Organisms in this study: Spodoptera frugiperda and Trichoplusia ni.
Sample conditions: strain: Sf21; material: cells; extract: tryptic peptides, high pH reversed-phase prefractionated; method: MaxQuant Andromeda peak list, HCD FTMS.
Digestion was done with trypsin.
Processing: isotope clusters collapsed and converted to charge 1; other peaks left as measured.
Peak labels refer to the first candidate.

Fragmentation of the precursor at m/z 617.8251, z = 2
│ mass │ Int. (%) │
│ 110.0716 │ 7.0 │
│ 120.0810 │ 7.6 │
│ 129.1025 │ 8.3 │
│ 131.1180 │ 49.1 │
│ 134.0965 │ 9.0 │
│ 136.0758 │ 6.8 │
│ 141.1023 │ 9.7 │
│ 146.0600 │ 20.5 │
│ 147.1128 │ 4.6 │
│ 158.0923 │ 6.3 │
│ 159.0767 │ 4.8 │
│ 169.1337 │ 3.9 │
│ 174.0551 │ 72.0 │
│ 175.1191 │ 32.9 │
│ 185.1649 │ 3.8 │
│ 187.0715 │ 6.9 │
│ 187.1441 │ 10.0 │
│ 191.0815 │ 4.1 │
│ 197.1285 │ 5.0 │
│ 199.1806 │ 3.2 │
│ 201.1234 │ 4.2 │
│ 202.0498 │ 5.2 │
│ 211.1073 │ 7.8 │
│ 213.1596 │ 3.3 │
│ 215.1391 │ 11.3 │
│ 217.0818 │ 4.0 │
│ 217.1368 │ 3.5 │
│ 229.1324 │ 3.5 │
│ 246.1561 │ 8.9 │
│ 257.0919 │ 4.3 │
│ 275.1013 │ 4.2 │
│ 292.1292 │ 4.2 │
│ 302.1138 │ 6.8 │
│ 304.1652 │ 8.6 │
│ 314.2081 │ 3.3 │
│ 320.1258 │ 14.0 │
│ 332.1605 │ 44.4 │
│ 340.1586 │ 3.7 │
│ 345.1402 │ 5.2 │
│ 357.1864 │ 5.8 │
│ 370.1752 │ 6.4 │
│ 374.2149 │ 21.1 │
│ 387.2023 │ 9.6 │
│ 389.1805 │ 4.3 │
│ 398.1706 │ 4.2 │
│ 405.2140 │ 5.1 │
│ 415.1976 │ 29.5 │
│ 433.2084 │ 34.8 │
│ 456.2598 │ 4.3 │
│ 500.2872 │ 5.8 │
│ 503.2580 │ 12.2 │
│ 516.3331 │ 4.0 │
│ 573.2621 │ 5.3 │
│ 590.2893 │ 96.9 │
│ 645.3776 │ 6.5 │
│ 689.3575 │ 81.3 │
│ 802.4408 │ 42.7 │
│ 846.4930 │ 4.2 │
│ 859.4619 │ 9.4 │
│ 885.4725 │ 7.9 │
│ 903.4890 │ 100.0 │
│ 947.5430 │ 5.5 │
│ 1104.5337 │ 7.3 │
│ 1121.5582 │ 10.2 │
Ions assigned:
175.1191: y1
246.1561: y2
374.2149: y3
503.2580: y4
590.2893: y5
689.3575: y6
802.4408: y7
903.4890: y8
1121.5582: y9
332.1605: b2
433.2084: b3
158.0923: y1-NH3
229.1324: y2-NH3
357.1864: y3-NH3
573.2621: y5-NH3
885.4725: y8-H2O
1104.5337: y9-NH3
415.1976: b3-H2O
304.1652: a2
405.2140: a3
185.1649: LV-CO internal
187.1441: TL-CO internal
197.1285: TL-H2O internal
213.1596: LV internal
215.1391: TL internal
217.0818: SE internal
292.1292: W(+31.99)T-CO internal
302.1138: W(+31.99)T-H2O internal
314.2081: TLV internal
320.1258: W(+31.99)T internal
345.1402: SEQ internal
First choice: LW(+31.99)TLVSEQAR, probability 0.90
PTMs: dioxidation on W2; Elemental formula: C54H87N15O18; Monoisotopic mass: 1233.6354 Da; Error: +0.2 ppm; Intensity explained: 67%; Bonds covered: 9 of 9; Species: Spodoptera frugiperda; Measured neutral mass: 1233.636 Da